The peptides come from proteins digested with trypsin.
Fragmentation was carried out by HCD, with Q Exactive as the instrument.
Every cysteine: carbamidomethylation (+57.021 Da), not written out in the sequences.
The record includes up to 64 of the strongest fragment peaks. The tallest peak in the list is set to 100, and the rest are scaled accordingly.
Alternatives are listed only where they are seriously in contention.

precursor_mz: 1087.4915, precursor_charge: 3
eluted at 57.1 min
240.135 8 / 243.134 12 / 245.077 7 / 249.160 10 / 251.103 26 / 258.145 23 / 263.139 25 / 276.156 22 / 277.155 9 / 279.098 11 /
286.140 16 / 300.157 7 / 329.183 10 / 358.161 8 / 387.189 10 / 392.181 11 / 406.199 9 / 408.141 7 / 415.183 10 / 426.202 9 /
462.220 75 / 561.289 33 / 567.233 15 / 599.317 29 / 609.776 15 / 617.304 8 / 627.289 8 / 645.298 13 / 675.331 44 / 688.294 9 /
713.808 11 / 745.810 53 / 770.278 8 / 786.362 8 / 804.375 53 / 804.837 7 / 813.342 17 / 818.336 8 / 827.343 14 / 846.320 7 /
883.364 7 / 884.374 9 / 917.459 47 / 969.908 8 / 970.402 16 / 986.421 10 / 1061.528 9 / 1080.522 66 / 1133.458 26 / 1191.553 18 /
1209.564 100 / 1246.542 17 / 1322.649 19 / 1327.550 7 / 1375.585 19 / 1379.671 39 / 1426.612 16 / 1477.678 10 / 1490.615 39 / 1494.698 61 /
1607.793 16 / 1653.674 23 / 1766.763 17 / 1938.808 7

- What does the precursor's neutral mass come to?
  3259.453 Da, obtained as 3 × (m/z − 1.00728).

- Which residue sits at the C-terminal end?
  It is lysine (K).

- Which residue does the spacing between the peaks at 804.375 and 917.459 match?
  Taking the difference yields 113.084, in agreement with leucine or isoleucine (L/I), residue mass 113.084.

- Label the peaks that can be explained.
  1209.564: y10, 462.220: y4, 1080.522: y9, 1494.698: y13, 745.810: b13++, 804.375: y7, 917.459: y8, 675.331: y6, 1490.615: b13, 1379.671: y12, 561.289: y5, 1133.458: b10, 251.103: b2, 258.145: y2-H2O, 1653.674: b14, 276.156: y2, 1375.585: b12, 1322.649: y11, 1191.553: y10-H2O, 1246.542: b11, 1766.763: b15, 286.140: internal LN(deam)G, 1607.793: y14, 970.402: b17++ M+1, 1426.612: b13-CH4SO, 567.233: b10++, 827.343: b14++, 645.298: b6, 243.134: internal IE, 279.098: internal DY, 392.181: internal DYL, 387.189: y3-H2O, 415.183: internal N(deam)GIE, 986.421: b9, 1477.678: y13-NH3, 249.160: internal YL-CO, 688.294: b12++, 277.155: internal YL, 406.199: internal IEY, 627.289: b6-H2O, 358.161: internal IED, 617.304: a6, 818.336: b14-H2O++, 969.908: b17++, 786.362: y7-H2O, 300.157: internal GIE, 245.077: internal DE, 408.141: internal EDY, 1938.808: b17

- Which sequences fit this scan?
  - YSLGSHPDEM(ox)IEDYLN(deam)GIEYLENVGEEK | 98%

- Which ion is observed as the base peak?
  m/z: 1209.564 | Ion: y10 | Description: the last 10 residues (EYLENVGEEK), charge 1+

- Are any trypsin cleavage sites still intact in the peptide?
  No.

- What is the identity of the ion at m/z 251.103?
  The peak at m/z 251.103 is assigned to b2, which represents the first 2 residues (YS), charge 1+.

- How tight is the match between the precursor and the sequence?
  By calculation the m/z is 1087.4870, which means an error of +4.2 ppm.